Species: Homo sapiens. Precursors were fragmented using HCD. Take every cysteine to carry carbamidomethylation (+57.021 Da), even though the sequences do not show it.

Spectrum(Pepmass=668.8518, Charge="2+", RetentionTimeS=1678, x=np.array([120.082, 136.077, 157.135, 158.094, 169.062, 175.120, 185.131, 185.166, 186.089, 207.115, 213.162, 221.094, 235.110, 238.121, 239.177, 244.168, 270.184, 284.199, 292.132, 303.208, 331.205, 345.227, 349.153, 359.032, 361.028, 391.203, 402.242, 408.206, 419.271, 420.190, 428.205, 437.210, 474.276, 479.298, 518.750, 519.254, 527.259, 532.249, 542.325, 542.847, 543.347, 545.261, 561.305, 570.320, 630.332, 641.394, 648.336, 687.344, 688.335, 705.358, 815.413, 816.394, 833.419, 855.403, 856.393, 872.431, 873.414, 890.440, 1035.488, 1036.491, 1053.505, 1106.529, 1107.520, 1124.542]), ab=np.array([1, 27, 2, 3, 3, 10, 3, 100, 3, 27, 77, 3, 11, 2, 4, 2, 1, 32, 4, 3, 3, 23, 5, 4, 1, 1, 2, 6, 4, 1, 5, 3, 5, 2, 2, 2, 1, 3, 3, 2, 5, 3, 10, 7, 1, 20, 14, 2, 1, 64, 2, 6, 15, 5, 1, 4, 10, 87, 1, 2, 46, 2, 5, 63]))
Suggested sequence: VIAYGQGSSEGLR (confident)
Modified residues: none; Formula: C57H93N17O20; Theoretical neutral mass: 1335.6783 Da; Precursor mass error: +8.1 ppm; From protein: 3-hydroxyanthranilate 3,4-dioxygenase (HAAO, P46952); Protein's organism: Homo sapiens; Observed mass: 1335.689 Da
Assignments: 136.077 = Y immonium | 157.135 = int(IA-CO) | 158.094 = y1-NH3 | 175.120 = y1 | 185.131 = int(IA) | 185.166 = a2 | 186.089 = int(GQ) | 207.115 = int(AY-CO) | 213.162 = b2 | 221.094 = int(YG) | 235.110 = int(AY) | 284.199 = b3 | 292.132 = int(AYG) | 345.227 = y3 | 349.153 = int(YGQ) | 408.206 = y8-H2O^2+ | 420.190 = int(AYGQ) | 437.210 = y9-NH3^2+ | 527.259 = y10^2+ | 561.305 = y5 | 630.332 = y6-H2O | 648.336 = y6 | 687.344 = y7-H2O | 688.335 = y7-NH3 | 705.358 = y7 | 815.413 = y8-H2O | 816.394 = y8-NH3 | 833.419 = y8 | 872.431 = y9-H2O | 873.414 = y9-NH3 | 890.440 = y9 | 1035.488 = y10-H2O | 1053.505 = y10 | 1106.529 = y11-H2O | 1107.520 = y11-NH3 | 1124.542 = y11